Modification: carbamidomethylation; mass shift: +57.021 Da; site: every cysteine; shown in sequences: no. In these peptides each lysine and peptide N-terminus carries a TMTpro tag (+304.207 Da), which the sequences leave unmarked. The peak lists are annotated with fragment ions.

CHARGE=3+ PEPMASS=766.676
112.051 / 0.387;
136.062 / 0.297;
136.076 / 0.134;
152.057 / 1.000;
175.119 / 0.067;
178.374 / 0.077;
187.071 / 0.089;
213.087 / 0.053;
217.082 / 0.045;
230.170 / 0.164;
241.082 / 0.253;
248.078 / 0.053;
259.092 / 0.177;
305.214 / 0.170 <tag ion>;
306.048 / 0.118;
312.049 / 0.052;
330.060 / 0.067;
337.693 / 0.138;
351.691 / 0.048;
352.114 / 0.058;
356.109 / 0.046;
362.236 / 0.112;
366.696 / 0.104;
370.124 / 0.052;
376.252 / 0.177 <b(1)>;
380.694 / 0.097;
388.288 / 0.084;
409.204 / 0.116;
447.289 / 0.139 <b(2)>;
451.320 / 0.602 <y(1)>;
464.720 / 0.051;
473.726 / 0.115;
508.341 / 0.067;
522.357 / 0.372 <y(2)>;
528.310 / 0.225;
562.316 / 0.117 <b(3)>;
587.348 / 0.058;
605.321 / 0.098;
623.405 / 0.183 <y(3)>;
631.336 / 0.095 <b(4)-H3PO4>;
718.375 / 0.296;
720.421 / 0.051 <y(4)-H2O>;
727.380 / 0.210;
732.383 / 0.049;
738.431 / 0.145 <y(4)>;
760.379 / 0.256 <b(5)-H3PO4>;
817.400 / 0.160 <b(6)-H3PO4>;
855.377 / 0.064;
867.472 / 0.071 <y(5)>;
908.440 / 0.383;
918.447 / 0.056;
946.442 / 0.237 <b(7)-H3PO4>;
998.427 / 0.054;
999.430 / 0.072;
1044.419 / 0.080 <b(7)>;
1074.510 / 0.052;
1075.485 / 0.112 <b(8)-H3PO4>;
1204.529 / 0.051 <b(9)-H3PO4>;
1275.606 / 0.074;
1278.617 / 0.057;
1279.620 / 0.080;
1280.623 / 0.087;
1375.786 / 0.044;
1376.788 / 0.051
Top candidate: AADS(+79.97)EGEEEEEDTAK (secure)
Modified residues: phosphorylation on S4
Formula: C78[13C]14H147N18[15N]4O43P
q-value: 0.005
Source protein: ATP-binding cassette sub-family F member 1 (Abcf1, Q6P542)
Termini: one end was not made by the enzyme
Residues the ladder does not order: S4-E7

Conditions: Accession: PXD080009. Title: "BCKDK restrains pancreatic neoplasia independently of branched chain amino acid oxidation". The sample was taken from Mus musculus. Conditions of this sample: material: pancreas tissue; extract: phosphopeptide enrichment (Fe-NTA). Enzymatic digestion was performed using trypsin. Acquired on Orbitrap Fusion Lumos with HCD.